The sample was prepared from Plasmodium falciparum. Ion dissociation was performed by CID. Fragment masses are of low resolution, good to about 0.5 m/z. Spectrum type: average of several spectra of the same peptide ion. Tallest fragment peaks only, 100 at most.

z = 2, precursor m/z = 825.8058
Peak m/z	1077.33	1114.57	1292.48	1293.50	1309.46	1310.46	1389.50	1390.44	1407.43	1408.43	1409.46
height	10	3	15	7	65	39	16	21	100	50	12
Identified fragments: b8 (1077.33), y10-H3PO4 (1114.57), b10 (1292.48), b10 13C (1293.50), b11-H3PO4 (1309.46), b11-H3PO4 13C (1310.46), b11-H2O (1389.50), b11-NH3 (1390.44), b11 (1407.43), b11 13C (1408.43)
ID: DRS(+79.97)ENS(+79.97)VENTDPK 80%; something unlisted 20%